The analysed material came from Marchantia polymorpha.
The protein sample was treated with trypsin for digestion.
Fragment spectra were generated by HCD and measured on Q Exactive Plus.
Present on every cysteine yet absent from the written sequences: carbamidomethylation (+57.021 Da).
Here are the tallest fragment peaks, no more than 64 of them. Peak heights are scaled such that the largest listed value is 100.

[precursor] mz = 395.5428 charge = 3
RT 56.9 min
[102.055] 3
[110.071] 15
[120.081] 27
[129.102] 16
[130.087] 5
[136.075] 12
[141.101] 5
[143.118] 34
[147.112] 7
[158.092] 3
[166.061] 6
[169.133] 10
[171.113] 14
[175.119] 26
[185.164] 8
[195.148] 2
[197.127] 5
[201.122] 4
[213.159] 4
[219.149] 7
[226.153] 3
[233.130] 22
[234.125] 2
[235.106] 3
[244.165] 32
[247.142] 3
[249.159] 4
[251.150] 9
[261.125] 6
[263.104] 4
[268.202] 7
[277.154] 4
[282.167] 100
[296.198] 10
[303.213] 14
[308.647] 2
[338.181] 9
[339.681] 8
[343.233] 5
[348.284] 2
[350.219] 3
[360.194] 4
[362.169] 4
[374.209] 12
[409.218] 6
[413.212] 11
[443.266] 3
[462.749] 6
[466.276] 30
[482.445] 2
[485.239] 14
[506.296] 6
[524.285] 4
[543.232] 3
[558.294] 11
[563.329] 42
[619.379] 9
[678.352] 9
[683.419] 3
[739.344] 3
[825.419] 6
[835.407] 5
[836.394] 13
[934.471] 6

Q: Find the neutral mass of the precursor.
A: Multiplying (m/z − 1.00728) by 3 gives a neutral mass of 1183.607 Da.

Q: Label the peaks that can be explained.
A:
175.119 y1
303.213 y2
466.276 y3
563.329 y4
282.167 y4^2
678.352 y5
339.681 y5^2
825.419 y6
413.212 y6^2
462.749 y7^2
261.125 b2
360.194 b3
158.092 y1-NH3
197.127 b2-CH4SO
296.198 b3-CH4SO
443.266 b4-CH4SO
558.294 b5-CH4SO
233.130 a2
374.209 precursor-CH4SO^3
185.164 internal LV-CO
213.159 internal LV
219.149 internal VF-CO
235.106 internal FD-CO
247.142 internal VF
263.104 internal FD
362.169 internal VFD
120.081 imm(F)
136.075 imm(Y)

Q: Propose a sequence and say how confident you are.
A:
1) M(+15.99)LVFDPYKR | high, 99%

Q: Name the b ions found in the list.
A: b2 and b3.

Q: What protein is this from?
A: Mitogen-activated protein kinase (AXG93_4773s1190, A0A176WLN0), residues 307 to 315.

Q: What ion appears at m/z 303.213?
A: Peak at m/z 303.213, assigned y2: the last 2 residues (KR), charge 1+.

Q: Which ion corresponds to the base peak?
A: Peak m/z 282.167 -> y4^2: the last 4 residues (PYKR), charge 2+.